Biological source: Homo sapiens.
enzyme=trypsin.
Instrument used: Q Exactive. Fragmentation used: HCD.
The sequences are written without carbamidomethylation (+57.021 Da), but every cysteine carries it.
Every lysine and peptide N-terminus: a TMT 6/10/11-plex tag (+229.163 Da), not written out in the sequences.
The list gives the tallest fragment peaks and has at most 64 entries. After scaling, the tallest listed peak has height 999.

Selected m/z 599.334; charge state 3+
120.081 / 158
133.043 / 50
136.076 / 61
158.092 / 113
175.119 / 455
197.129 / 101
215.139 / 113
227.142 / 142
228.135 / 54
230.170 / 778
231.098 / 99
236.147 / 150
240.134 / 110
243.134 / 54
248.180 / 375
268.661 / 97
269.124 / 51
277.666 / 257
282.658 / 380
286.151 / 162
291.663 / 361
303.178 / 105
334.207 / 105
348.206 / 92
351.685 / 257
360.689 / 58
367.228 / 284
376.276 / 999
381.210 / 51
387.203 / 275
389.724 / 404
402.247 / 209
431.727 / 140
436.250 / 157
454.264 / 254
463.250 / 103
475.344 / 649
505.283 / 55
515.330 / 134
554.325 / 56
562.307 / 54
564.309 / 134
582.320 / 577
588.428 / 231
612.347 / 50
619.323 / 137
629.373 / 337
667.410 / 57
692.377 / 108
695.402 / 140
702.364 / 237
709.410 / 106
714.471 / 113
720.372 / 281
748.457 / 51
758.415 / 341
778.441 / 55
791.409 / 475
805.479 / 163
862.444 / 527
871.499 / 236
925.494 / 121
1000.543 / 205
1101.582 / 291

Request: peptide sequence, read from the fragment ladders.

Precursor m/z 599.334, charge 3+, neutral mass 1794.980 Da.

The y series goes from the C-terminus, and its starting value is water plus a proton (19.018):
y1 175.119: +156.101 = R
y2 303.178: +128.059 = Q
y3 402.247: +99.069 = V
y4 515.330: +113.083 = L/I
y5 629.373: +114.043 = N
y6 758.415: +129.042 = E
y7 871.499: +113.084 = L/I
y8 1000.543: +129.044 = E
y9 1101.582: +101.039 = T
Beyond the last y ion, up to the whole peptide (MH+): 694.41 = a gap that this step does not resolve

b ladder as read from the N-terminus, with a proton (1.007) as the base:
b1 367.228: +366.221 = H with the terminal +229.16
b2 454.264: +87.036 = S
b3 582.320: +128.056 = Q
b4 695.402: +113.082 = L/I
b6 925.494: +230.092 = a gap consistent with E + T, or M + V

Answer: the peptide is HSQITELENLVQR, with calculated mass 1794.979 Da. The ladders do not distinguish L from I.

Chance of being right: 0.99
What each peak is: 158.09 y1-NH3 | 175.12 y1 | 197.13 int(IT-H2O) | 215.14 int(IT) | 228.14 int(NL) | 230.17 intact tag | 231.10 int(TE) | 243.13 int(EL) | 282.66 b3-H2O²⁺ | 286.15 y2-NH3 | 291.66 b3²⁺ | 303.18 y2 | 348.21 b4²⁺ | 367.23 b1 | 389.72 b5-H2O²⁺ | 402.25 y3 | 436.25 y7²⁺ | 454.26 b2 | 463.25 b6²⁺ | 515.33 y4 | 554.33 a3 | 564.31 b3-H2O | 582.32 b3 | 612.35 y5-NH3 | 629.37 y5 | 667.41 a4 | 695.40 b4 | 758.42 y6 | 778.44 b5-H2O | 871.50 y7 | 925.49 b6 | 1000.54 y8 | 1101.58 y9